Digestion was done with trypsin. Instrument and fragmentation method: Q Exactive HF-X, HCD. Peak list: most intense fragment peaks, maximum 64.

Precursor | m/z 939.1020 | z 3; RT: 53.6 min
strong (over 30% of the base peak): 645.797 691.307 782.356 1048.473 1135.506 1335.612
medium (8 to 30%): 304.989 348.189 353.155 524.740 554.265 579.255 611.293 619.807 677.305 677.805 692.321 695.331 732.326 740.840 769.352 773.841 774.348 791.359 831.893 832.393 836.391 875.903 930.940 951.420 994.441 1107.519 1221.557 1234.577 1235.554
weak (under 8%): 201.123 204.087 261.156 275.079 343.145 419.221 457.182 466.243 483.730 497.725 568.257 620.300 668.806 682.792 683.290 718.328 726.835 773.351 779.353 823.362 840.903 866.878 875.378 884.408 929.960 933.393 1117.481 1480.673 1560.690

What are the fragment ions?
y3 +GGK at 261.156 | y4 +S at 348.189 | y5 +A at 419.221 | y6 +C[+57.0215] at 579.255 | y9 +GSL at 836.391 | y10 +D at 951.420 | y11 +P at 1048.473 | y11++ at 524.740 | y12 +S at 1135.506 | y12++ at 568.257 | y13 +V at 1234.577 | y14 +T at 1335.612 | b3 +TNH at 353.155 | b4 +I at 466.243 | b9 at 994.441 | b9++ at 497.725 | b10 +L at 1107.519 | b10++ at 554.265 | b11 +N at 1221.557 | b11++ at 611.293 | b12++ +C[+57.0215] at 691.307 | b13 +V at 1480.673 | b13++ at 740.840 | b14++ +T at 791.359 | b15++ +V at 840.903 | b16++ +S at 884.408 | y10-H2O at 933.393 | y12-H2O at 1117.481 | b12-NH3++ at 682.792 | b13-NH3++ at 732.326 | b14-H2O++ at 782.356 | b15-H2O++ at 831.893 | b15-NH3++ at 832.393 | b16-NH3++ at 875.903 | internal-VT at 201.123 | internal-NC[+57.0215] at 275.079 | b12-NH3++ isotope at 683.290

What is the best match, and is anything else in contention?
TNHIGHNGYLNC[+57.0215]VTVSPDGSLC[+57.0215]ASGGK (confident, 99%)